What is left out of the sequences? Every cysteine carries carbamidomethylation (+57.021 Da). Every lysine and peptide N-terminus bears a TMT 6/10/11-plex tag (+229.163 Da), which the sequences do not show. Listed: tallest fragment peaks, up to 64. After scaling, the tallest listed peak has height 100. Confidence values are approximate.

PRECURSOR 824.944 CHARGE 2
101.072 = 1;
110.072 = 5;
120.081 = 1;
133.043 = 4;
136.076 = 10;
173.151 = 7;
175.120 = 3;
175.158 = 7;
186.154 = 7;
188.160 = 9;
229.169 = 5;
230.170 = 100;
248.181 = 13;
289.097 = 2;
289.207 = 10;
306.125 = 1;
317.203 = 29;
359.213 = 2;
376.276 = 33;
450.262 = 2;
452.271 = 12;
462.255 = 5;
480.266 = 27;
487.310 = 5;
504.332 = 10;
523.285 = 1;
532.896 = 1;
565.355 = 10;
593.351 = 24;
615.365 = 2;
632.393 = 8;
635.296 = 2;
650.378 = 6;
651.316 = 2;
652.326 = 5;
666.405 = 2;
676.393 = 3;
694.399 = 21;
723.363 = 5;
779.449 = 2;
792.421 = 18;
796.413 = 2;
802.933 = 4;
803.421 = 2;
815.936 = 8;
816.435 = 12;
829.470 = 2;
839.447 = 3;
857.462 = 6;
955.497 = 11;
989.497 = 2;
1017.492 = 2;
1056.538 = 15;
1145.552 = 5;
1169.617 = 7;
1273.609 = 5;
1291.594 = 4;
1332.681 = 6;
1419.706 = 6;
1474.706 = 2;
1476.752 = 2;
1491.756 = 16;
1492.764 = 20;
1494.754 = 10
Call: SYLTYCQQK
Assignment confidence: 99%
Other contenders: nothing close
Elemental formula: C68[13C]8H119N15[15N]2O21S
Cleavages seen: 8 of 8
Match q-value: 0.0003
Organism: Felis catus
Peaks accounted for: 101.07: Imm-Q | 133.04: Imm-C(cam) | 136.08: Imm-Y | 230.17: tag ion | 289.10: CQ internal | 289.21: a1 | 317.20: b1 | 376.28: y1 | 452.27: a2 | 462.26: b2-H2O | 480.27: b2 | 487.31: y2-NH3 | 504.33: y2 | 565.36: a3 | 593.35: b3 | 615.37: y3-NH3 | 632.39: y3 | 666.41: a4 | 676.39: b4-H2O | 694.40: b4 | 792.42: y4 | 815.94: precursor-H2O++ | 816.44: precursor-NH3++ | 829.47: a5 | 839.45: b5-H2O | 857.46: b5 | 989.50: a6 | 1017.49: b6 | 1056.54: y6 | 1145.55: b7 | 1169.62: y7 | 1273.61: b8 | 1332.68: y8

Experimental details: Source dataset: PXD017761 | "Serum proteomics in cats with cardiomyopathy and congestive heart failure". The sample under study is from Felis catus. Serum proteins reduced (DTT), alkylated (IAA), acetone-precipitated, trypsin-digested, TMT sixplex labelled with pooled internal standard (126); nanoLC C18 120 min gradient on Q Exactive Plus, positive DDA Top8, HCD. Recorded for this sample: material: serum. The proteins had been digested by trypsin.